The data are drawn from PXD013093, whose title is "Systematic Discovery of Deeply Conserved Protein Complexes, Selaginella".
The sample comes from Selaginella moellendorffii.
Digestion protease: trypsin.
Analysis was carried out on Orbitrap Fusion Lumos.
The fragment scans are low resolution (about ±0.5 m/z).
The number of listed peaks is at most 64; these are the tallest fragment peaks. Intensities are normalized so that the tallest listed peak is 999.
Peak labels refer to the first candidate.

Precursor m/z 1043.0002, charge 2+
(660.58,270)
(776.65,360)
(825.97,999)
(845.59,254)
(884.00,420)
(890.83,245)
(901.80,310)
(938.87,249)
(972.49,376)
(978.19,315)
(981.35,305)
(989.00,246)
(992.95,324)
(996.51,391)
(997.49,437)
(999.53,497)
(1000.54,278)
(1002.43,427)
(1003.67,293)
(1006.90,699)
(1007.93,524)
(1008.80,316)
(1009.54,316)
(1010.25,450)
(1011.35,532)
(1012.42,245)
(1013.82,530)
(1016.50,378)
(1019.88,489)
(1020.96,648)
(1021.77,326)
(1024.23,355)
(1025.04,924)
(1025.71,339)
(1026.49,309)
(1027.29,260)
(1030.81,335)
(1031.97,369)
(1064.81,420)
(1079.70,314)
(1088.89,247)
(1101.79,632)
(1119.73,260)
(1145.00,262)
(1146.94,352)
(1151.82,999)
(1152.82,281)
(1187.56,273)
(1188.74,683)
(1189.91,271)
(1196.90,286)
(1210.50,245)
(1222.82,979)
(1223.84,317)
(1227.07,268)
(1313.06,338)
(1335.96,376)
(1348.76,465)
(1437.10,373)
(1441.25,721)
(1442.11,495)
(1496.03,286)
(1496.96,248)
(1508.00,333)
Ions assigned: 660.58 y6; 901.80 y8 +QL; 1064.81 y9 +Y; 1151.82 y10 +S; 1222.82 y11 +A; 1335.96 y12 +L; 1437.10 y13 +T; 1508.00 y14 +A; 845.59 b9-H2O; 1152.82 y10 iso1; 1223.84 y11 iso1
Best hit: GSTM[Oxidation]ANATLASYQLAEDLGR
Probability correct: 99%
Modifications: oxidation on M4 | Mass error: +0.7 ppm | Cleavages seen: 8 of 19 | Neutral mass: 2083.986 Da | Stretches of unproven order: G1-N6, Q13-L14, A15-R20